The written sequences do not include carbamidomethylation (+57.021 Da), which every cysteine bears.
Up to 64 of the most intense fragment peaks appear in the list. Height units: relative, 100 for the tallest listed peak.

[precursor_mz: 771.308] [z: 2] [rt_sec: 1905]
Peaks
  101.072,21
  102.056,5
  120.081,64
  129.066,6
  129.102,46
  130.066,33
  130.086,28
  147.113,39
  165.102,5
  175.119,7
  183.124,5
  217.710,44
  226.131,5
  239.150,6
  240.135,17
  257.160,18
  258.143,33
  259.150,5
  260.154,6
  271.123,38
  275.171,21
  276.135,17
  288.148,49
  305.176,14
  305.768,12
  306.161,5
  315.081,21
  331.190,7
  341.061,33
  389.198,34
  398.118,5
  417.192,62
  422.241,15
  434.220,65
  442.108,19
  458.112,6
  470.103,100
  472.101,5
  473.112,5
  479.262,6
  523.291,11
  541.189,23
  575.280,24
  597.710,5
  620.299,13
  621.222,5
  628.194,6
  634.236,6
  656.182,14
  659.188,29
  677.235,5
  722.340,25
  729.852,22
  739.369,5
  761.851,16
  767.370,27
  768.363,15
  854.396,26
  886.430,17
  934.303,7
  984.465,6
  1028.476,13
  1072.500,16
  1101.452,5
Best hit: MREWFSETFQK + an iron(III) ion in place of three protons (+52.911 Da) (site open) [90%]
From protein: Apolipoprotein C-I (APOC1, P02654)
Protein positions: 64-74
Organism: Homo sapiens
Peaks accounted for: 101.072 -> Imm-Q | 102.056 -> Imm-E | 120.081 -> Imm-F | 129.102 -> y1-H2O | 130.086 -> y1-NH3 | 147.113 -> y1 | 257.160 -> y2-H2O | 258.143 -> y2-NH3 | 260.154 -> a2 | 271.123 -> b2-NH3 | 275.171 -> y2 | 288.148 -> b2 | 422.241 -> y3 | 442.108 -> a3 | 470.103 -> b3 | 523.291 -> y4 | 634.236 -> b9²⁺ | 656.182 -> b4 | 722.340 -> y6-NH3 | 739.369 -> y6 | 886.430 -> y7 | 1072.500 -> y8

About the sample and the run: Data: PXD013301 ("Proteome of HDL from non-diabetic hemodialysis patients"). In terms of species, the sample is from Homo sapiens. Experimental condition: material: HDL from plasma; clinical group: healthy control (potential kidney donor). The protease here was trypsin. MS instrument: Q Exactive.